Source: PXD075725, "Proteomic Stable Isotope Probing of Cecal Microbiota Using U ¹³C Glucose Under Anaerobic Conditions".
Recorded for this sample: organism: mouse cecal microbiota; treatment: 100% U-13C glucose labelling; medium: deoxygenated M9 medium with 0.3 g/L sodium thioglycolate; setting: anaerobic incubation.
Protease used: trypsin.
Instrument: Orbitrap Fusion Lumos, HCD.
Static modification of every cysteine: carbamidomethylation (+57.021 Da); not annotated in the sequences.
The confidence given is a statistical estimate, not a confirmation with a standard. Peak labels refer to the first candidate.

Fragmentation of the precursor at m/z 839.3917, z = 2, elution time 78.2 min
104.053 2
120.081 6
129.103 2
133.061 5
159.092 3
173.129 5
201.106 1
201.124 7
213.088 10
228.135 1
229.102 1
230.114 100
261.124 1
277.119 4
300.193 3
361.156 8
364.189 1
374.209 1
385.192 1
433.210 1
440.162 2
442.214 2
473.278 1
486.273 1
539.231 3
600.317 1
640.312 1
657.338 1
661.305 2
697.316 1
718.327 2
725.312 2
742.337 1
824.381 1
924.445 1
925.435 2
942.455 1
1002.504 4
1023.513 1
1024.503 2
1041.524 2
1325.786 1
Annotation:
ion	m/z
y1 +N	133.061
y2 +P	230.114
y3 +M	361.156
b2 +TV	201.124
b3 +V	300.193
b4 +W	486.273
b5 +N	600.317
b6 +G	657.338
b9 +PMG	942.455
b10 +V	1041.524
y2-NH3	213.088
y6-H2O	718.327
b6-NH3	640.312
b9-H2O	924.445
b9-NH3	925.435
b10-H2O	1023.513
b10-NH3	1024.503
a2	173.129
internal-PM-CO	201.106
internal-PM	229.102
internal-FE	277.119
internal-PMGV	385.192
internal-GVFE	433.210
internal-PMGVFE	661.305
Imm-M	104.053
Imm-F	120.081
Imm-W	159.092
Match: TVVWNGPMGVFEMPN [firm]
Formula: C76H112N18O21S2 | Calculated monoisotopic mass: 1676.7691 Da | Mass error: -0.1 ppm | Intensity explained: 88% | Observed mass: 1676.769 Da | Order not shown by the fragments: T1-V2, P7-G9, F11-E12